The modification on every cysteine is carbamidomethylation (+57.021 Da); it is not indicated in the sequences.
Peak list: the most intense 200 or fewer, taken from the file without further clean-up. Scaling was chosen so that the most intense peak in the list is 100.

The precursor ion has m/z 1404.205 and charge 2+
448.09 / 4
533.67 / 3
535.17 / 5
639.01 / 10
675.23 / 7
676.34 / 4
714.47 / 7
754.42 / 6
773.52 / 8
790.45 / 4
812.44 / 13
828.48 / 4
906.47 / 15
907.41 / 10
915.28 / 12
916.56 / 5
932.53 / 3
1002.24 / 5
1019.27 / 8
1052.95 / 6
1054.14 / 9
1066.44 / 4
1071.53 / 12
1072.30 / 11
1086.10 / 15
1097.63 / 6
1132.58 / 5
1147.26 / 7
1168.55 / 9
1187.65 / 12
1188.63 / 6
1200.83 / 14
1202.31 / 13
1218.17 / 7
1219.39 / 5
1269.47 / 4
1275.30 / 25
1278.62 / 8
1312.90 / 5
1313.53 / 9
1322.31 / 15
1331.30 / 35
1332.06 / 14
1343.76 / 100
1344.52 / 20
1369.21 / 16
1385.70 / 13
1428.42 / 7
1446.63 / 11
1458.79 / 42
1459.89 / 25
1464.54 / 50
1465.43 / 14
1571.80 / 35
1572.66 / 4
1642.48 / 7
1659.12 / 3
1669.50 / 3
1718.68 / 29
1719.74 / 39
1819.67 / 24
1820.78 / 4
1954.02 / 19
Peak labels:
ion	m/z
b8-NH3	773.52
b8	790.45
y9	906.47
y9 iso1	907.41
y10	1019.27
y20(2+)	1066.44
b11-H2O	1071.53
y11	1132.58
y23(2+)	1218.17
y13	1343.76
b14-H2O	1446.63
y14	1458.79
y14 iso1	1459.89
b14	1464.54
b14 iso1	1465.43
y15	1571.80
y15 iso1	1572.66
y16	1718.68
y16 iso1	1719.74
y17	1819.67
y17 iso1	1820.78
Peptide call: ATSLTDSNPTTFLDPNILSNDGTTALK (probable, 90%)
Explained intensity: 53%
Residues whose order the peaks leave open: A1-L4, T5-S7, P9-T10, P15-N16, S19-K27

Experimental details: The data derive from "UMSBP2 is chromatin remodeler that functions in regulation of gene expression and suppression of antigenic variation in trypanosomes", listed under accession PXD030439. The biological material was derived from Trypanosoma brucei. Recorded for this sample: material: cell lysate; treatment: affinity pull-down with TbUMSBP2 bait; extract: high-salt eluate, SDS-PAGE gel band, tryptic digest. The proteins were cleaved with trypsin. Data were collected with CID fragmentation on LTQ Orbitrap. Expect fragment mass errors of up to 0.5 m/z.